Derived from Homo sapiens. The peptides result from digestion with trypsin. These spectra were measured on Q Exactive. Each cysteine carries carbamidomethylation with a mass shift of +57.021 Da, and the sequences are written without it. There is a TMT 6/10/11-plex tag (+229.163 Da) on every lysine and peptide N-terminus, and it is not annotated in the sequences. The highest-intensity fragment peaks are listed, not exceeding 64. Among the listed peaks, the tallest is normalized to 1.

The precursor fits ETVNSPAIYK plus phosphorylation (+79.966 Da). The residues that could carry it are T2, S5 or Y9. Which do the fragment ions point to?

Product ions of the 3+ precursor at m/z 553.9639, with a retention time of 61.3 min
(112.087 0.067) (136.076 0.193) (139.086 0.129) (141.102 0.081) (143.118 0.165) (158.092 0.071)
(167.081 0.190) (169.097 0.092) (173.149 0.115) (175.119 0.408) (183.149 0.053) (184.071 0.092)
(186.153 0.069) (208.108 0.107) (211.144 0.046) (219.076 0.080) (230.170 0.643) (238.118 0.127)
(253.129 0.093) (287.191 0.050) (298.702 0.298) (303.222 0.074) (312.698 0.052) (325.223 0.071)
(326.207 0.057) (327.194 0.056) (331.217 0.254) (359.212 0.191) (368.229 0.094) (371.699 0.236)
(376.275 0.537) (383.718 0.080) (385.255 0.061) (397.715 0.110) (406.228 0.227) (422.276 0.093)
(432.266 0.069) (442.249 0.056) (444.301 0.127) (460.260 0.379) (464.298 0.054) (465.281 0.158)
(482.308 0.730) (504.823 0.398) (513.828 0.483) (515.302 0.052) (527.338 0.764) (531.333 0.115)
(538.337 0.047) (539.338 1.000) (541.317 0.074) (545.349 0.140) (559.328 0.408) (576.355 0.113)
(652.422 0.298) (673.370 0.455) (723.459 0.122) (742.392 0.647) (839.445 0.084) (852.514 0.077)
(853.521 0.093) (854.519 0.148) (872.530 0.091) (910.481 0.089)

S5 is the site: ETVNS[Phospho]PAIYK. b2 at 460.260, b3 at 559.328 and b4 at 673.370 will fit S5 but will not fit T2. When tested against y2 at 539.338, y3 at 652.422 and y4 at 723.459, the placement at S5 holds and the placement at Y9 does not.

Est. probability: 99%
Fragment ions:
mz,ion
136.076,Imm-Y
230.170,tag ion
331.217,a1
359.212,b1
376.275,y1
432.266,a2
442.249,b2-18
460.260,b2
531.333,a3
539.338,y2
541.317,b3-18
559.328,b3
652.422,y3
673.370,b4
723.459,y4
742.392,b5-98
839.445,b6-98
910.481,b7-98